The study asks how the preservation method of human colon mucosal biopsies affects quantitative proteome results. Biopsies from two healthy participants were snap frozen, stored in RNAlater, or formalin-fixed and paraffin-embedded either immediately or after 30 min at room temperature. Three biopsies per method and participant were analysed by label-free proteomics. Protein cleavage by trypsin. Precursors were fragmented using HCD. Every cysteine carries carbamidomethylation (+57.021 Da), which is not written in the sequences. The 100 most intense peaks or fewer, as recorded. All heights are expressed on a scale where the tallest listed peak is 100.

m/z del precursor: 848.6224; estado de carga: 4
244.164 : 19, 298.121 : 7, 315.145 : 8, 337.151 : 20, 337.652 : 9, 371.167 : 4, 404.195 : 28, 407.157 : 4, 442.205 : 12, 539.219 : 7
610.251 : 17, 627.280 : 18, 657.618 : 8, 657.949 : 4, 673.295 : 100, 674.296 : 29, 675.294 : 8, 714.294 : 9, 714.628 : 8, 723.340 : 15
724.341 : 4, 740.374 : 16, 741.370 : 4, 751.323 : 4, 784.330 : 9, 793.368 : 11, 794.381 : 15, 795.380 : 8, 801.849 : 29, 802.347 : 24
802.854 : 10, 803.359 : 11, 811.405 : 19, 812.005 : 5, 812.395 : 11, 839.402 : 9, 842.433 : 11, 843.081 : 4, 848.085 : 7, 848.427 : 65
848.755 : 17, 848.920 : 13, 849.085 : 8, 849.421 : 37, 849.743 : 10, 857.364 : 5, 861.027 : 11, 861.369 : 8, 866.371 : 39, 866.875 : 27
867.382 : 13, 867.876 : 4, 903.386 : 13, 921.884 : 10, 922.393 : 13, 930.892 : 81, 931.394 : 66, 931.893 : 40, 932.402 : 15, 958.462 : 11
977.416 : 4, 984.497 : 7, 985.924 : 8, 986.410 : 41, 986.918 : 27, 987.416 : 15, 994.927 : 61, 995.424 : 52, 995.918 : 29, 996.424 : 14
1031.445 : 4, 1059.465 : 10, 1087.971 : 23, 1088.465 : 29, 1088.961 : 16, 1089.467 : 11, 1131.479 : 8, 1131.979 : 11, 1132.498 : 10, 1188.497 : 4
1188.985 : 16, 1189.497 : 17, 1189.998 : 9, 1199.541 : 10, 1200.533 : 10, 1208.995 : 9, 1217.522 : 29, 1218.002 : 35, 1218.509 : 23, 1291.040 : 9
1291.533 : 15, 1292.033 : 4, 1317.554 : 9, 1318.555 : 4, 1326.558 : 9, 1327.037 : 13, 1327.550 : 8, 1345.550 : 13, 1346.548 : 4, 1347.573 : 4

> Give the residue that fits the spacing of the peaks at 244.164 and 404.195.
With a residue mass of 160.031, cysteine (C) with carbamidomethylation matches the gap of 160.031.

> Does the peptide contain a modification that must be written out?
Yep: deamidation on N13.

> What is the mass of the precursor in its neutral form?
With 1.00728 as the proton mass, (m/z − 1.00728) × 4 = 3390.460 Da.

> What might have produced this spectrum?
GGGQAANALAFGN(+0.98)SWQEETRPGCGATEPGDCPK, probability 99%

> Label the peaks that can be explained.
y(2)	244.164
WQ internal	315.145
y(6)++	337.151
y(6)++ iso1	337.652
b(5)	371.167
y(3)	404.195
FGN(+0.98)S internal	407.157
b(6)	442.205
b(7)-NH3	539.219
b(8)-NH3	610.251
b(8)	627.280
y(6)	673.295
y(6) iso1	674.296
y(6) iso2	675.294
b(9)-NH3	723.340
b(9)-NH3 iso1	724.341
b(9)	740.374
y(14)++	751.323
y(7)-H2O	784.330
b(10)-NH3	794.381
b(10)-NH3 iso1	795.380
y(15)++	801.849
y(15)++ iso1	802.347
y(15)++ iso2	802.854
y(15)++ iso3	803.359
b(10)	811.405
y(22)+++	812.005
y(16)-H2O++	857.364
y(23)+++	861.027
y(23)+++ iso1	861.369
y(16)++	866.371
y(16)++ iso1	866.875
y(16)++ iso2	867.382
y(8)	903.386
y(17)-H2O++	921.884
y(25)+++	922.393
y(17)++	930.892
y(17)++ iso1	931.394
y(17)++ iso2	931.893
y(17)++ iso3	932.402
b(11)	958.462
y(18)-H2O++	985.924
y(18)-NH3++	986.410
y(18)-NH3++ iso1	986.918
y(18)-NH3++ iso2	987.416
y(18)++	994.927
y(18)++ iso1	995.424
y(18)++ iso2	995.918
y(18)++ iso3	996.424
y(10)	1031.445
y(19)++	1087.971
y(19)++ iso1	1088.465
y(19)++ iso2	1088.961
y(19)++ iso3	1089.467
y(20)++	1131.479
y(20)++ iso1	1131.979
y(21)++	1188.985
b(14)-H2O	1199.541
y(22)-NH3++	1208.995
y(22)++	1217.522
y(23)++	1291.040
y(23)++ iso1	1291.533
y(23)++ iso2	1292.033
y(24)-H2O++	1317.554
y(24)++	1326.558
y(13)	1345.550
y(13) iso1	1346.548